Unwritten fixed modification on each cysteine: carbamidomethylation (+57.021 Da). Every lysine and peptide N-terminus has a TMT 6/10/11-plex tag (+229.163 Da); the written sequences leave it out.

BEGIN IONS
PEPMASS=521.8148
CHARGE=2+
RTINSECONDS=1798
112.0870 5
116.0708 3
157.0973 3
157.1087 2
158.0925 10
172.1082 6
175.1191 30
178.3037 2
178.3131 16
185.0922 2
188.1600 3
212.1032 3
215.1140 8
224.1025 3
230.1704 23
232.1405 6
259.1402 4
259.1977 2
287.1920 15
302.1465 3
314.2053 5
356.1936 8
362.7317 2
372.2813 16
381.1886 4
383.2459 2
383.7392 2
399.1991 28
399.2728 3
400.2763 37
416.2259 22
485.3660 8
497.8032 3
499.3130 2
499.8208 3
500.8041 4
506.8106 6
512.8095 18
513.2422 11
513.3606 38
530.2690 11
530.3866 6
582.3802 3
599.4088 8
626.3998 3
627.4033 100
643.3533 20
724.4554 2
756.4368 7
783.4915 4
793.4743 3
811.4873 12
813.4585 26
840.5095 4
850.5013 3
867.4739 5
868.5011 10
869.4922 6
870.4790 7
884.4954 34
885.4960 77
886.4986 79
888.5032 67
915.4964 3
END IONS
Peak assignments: 112.0870 -> imm(R-NH3); 157.0973 -> internal-PS-CO; 157.1087 -> y1-H2O; 158.0925 -> y1-NH3; 175.1191 -> y1; 185.0922 -> internal-PS; 212.1032 -> internal-NP; 215.1140 -> y2-NH3; 230.1704 -> whole tag; 232.1405 -> y2; 259.1977 -> a1; 287.1920 -> b1; 302.1465 -> y3-NH3; 372.2813 -> a2; 399.1991 -> y4-NH3; 400.2763 -> b2; 416.2259 -> y4; 485.3660 -> a3; 512.8095 -> prec-H2O²⁺; 513.2422 -> y5-NH3; 513.3606 -> b3; 530.2690 -> y5; 599.4088 -> a4; 627.4033 -> b4; 643.3533 -> y6; 724.4554 -> b5; 756.4368 -> y7; 783.4915 -> a6; 793.4743 -> b6-H2O; 811.4873 -> b6; 850.5013 -> b7-H2O
Proposed peptides:
1. GLINPSGR [99%]
Formula: C42[13C]4H80N13[15N]O13
Monoisotopic mass: 1041.6134 Da
Precursor mass error: +1.6 ppm
Bond coverage: 7 of 7
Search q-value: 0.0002
Precursor neutral mass: 1041.615 Da
Residues the ladder does not order: none

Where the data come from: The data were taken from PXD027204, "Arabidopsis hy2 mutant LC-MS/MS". The sample under study is from Arabidopsis thaliana. Sample conditions: strain: Col-4; material: seedlings; genotype: wild type; medium: half-strength Murashige and Skoog, 1% sucrose, agar; fraction: 5. Digestion: trypsin. Mass spectrometer: Orbitrap Fusion Lumos. Fragmentation method: HCD.